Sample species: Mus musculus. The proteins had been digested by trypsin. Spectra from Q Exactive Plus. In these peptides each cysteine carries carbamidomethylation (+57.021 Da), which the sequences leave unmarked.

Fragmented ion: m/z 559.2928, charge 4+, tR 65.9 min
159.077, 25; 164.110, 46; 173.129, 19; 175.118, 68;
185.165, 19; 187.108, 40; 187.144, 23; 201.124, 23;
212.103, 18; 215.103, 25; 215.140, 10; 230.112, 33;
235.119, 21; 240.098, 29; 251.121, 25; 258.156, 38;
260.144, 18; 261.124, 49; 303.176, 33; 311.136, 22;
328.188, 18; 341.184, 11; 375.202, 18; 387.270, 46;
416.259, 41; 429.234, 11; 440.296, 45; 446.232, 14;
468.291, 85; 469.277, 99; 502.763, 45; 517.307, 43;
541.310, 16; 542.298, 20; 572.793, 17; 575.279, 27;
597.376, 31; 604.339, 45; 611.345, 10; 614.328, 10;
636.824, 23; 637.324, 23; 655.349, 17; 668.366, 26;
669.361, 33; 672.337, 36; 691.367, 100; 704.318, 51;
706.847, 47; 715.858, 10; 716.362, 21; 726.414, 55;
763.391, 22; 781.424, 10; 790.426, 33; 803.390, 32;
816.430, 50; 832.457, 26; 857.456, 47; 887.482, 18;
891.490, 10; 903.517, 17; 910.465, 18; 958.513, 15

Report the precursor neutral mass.
First m/z − 1.00728, then × 4: 2233.142 Da.

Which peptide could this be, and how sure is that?
1. RTPLPSEEPHQASLSSTLQR (confidence 0.99)

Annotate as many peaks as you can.
y(1) +R at 175.118, y(2) +Q at 303.176, y(3) +L at 416.259, y(4) +T at 517.307, y(5) +S at 604.339, y(6) +S at 691.367, y(8) +SL at 891.490, y(11)(2+) +HQA at 614.328, b(2) +RT at 258.156, b(4) +PL at 468.291, b(7) +PSE at 781.424, b(8) +E at 910.465, b(10)(2+) +PH at 572.793, b(11)(2+) +Q at 636.824, b(12)(2+) +A at 672.337, b(13)(2+) +S at 715.858, b(13)-H2O(2+) at 706.847, b(14)-H2O(2+) at 763.391, a(4) at 440.296, b(11)(2+) 13C at 637.324